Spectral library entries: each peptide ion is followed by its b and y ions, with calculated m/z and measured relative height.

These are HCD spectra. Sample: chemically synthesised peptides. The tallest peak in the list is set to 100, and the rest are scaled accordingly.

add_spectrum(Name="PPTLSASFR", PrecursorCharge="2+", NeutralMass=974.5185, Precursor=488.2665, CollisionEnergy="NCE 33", masses=np.array([175.119, 195.113, 296.160, 340.690, 409.219, 480.257, 496.277, 567.314, 680.373]), heights=np.array([20.36, 0.54, 6.80, 6.85, 30.42, 100.00, 6.33, 1.07, 23.51]), assignment=["y1", "b2", "b3", "y6^2", "y3", "y4", "b5", "b6", "y6"])

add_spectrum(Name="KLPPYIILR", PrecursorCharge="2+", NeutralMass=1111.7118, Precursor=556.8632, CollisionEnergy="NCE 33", masses=np.array([175.119, 242.186, 288.203, 387.747, 401.287, 436.274, 514.371, 677.434, 774.487, 871.540, 984.624]), heights=np.array([6.20, 3.94, 1.62, 24.52, 3.08, 100.00, 7.03, 9.33, 37.18, 54.05, 5.44]), assignment=["y1", "b2", "y2", "y6^2", "y3", "y7^2", "y4", "y5", "y6", "y7", "y8"])

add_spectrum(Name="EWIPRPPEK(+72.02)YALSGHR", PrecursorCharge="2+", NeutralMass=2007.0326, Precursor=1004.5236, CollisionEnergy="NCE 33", masses=np.array([175.119, 312.178, 316.129, 502.270, 663.844, 682.367, 790.421, 803.416, 917.468, 940.002, 1003.532, 1005.515, 1205.631, 1229.627, 1326.680, 1368.695, 1439.732, 1552.816, 1639.848, 1696.869, 1833.928]), heights=np.array([27.10, 2.02, 15.65, 2.59, 17.65, 9.06, 11.04, 3.28, 3.59, 26.66, 6.08, 100.00, 2.22, 2.96, 27.78, 2.23, 2.91, 3.00, 3.20, 4.34, 12.14]), assignment=["y1", "y2", "b2", "y8^2", "y11^2", "b5", "y13^2", "y7", "b15^2", "y15^2", "y8", "b8", "b9", "y10", "y11", "b10", "b11", "b12", "b13", "b14", "b15"])

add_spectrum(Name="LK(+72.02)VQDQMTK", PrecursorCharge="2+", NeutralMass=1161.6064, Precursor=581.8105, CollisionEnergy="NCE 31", masses=np.array([147.113, 248.160, 271.171, 314.207, 328.684, 379.201, 392.714, 413.276, 425.210, 507.260, 508.758, 525.268, 541.334, 622.286, 656.361, 750.345, 784.420, 849.413, 915.460, 1049.530]), heights=np.array([9.73, 14.50, 0.33, 67.29, 0.73, 21.55, 0.37, 8.87, 1.90, 14.54, 0.43, 10.47, 1.14, 17.21, 1.88, 36.21, 1.63, 100.00, 1.01, 16.14]), assignment=["y1", "y2", "b4^2", "b2", "b5^2", "y3", "b6^2", "b3", "y7^2", "y4", "b8^2", "y8^2", "b4", "y5", "b5", "y6", "b6", "y7", "b7", "y8"])

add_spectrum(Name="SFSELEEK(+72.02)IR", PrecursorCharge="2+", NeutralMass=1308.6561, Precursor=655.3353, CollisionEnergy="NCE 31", masses=np.array([175.119, 235.108, 288.203, 322.140, 373.706, 430.248, 451.182, 488.319, 564.266, 568.280, 611.819, 617.362, 693.309, 746.404, 859.488, 988.531, 1075.563, 1135.552]), heights=np.array([96.53, 94.58, 24.60, 24.45, 0.64, 16.63, 18.25, 18.43, 6.94, 1.42, 2.57, 67.82, 3.36, 100.00, 73.19, 40.04, 97.51, 1.33]), assignment=["y1", "b2", "y2", "b3", "y5^2", "y6^2", "b4", "y3", "b5", "b9^2", "y9^2", "y4", "b6", "y5", "y6", "y7", "y8", "b9"])

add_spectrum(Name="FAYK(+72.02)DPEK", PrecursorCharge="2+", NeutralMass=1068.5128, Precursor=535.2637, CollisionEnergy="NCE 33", masses=np.array([147.113, 219.113, 276.155, 373.208, 382.176, 426.211, 461.729, 488.235, 582.292, 688.351, 697.319, 851.415, 922.452]), heights=np.array([14.47, 36.16, 4.31, 89.79, 1.97, 12.87, 1.41, 24.96, 1.06, 33.01, 1.92, 100.00, 50.63]), assignment=["y1", "b2", "y2", "y3", "b3", "y6^2", "y7^2", "y4", "b4", "y5", "b5", "y6", "y7"])

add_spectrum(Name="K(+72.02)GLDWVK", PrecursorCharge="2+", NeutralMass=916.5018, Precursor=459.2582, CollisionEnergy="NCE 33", masses=np.array([147.113, 246.181, 258.145, 371.229, 386.205, 432.261, 486.256, 547.287, 660.372, 672.335, 717.393, 771.404]), heights=np.array([66.80, 33.81, 33.50, 30.22, 1.91, 29.00, 34.16, 20.18, 28.00, 12.19, 100.00, 2.91]), assignment=["y1", "y2", "b2", "b3", "b6^2", "y3", "b4", "y4", "y5", "b5", "y6", "b6"])

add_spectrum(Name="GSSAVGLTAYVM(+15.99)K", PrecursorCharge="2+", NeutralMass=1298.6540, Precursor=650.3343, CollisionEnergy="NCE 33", masses=np.array([145.061, 147.113, 232.093, 294.148, 303.130, 393.217, 402.198, 459.220, 556.280, 627.317, 728.365, 841.449, 898.470, 997.539, 1068.576, 1155.608]), heights=np.array([7.35, 15.28, 11.08, 47.41, 42.33, 29.00, 10.57, 2.82, 25.46, 23.55, 40.26, 17.20, 100.00, 29.03, 5.23, 1.75]), assignment=["b2", "y1", "b3", "y2", "b4", "y3", "b5", "b6", "y4", "y5", "y6", "y7", "y8", "y9", "y10", "y11"])

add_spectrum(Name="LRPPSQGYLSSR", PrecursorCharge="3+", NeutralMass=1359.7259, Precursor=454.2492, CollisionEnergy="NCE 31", masses=np.array([175.119, 231.637, 262.151, 270.192, 340.198, 349.183, 367.245, 368.709, 450.240, 462.267, 497.751, 506.782, 546.278, 550.298, 551.330, 624.328, 625.330, 679.389, 682.352, 736.410, 810.410, 897.442, 899.473, 994.495]), heights=np.array([61.38, 5.22, 17.05, 36.18, 20.76, 86.38, 9.56, 11.99, 36.50, 100.00, 7.91, 4.47, 23.55, 3.53, 19.07, 25.88, 31.67, 17.87, 70.90, 20.90, 5.14, 1.24, 22.66, 3.71]), assignment=["y1", "y4^2", "y2", "b2", "b6^2", "y3", "b3", "b7^2", "b8^2", "y4", "y9^2", "b9^2", "y10^2", "b10^2", "b5", "y11^2", "y5", "b6", "y6", "b7", "y7", "y8", "b8", "y9"])